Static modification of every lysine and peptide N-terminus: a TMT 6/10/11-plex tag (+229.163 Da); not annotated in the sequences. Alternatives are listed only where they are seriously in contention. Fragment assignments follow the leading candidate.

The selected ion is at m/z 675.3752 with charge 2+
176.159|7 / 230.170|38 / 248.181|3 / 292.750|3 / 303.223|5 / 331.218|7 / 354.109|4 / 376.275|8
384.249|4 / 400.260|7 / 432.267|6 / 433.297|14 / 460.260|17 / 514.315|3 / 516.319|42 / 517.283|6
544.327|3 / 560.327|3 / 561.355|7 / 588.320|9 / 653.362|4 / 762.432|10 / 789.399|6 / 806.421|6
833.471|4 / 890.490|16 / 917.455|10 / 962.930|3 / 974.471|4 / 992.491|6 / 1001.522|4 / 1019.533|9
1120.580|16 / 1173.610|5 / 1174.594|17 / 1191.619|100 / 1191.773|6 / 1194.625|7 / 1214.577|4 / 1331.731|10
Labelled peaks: 376.275 [y1 +K], 433.297 [y2 +G], 561.355 [y3 +Q], 762.432 [y5 +SN], 833.471 [y6 +A], 890.490 [y7 +G], 1019.533 [y8 +E], 331.218 [b1 +T], 460.260 [b2 +E], 517.283 [b3 +G], 588.320 [b4 +A], 789.399 [b6 +SN], 917.455 [b7 +Q], 974.471 [b8 +G], 544.327 [y3-NH3], 1001.522 [y8-H2O], 303.223 [a1], 432.267 [a2], 560.327 [a4], 230.170 [cleaved tag]
Peptide call: TEGASNQGK
Confidence in the match: 99%
Modified residues: only the fixed ones | Precursor mass error: +0.5 ppm | Explained intensity: 42% | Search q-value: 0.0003 | Protein match: Ribosome-binding protein 1 (RRBP1, Q28298) | Location: 482-490 | Measured neutral mass: 1348.736 Da | Residues the ladder does not order: S5-N6

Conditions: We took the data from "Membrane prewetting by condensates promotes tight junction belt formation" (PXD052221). The sample was obtained from Canis lupus familiaris. The sample: strain: MDCK-II. Proteins were digested with trypsin. Acquisition was done on Orbitrap Fusion Lumos.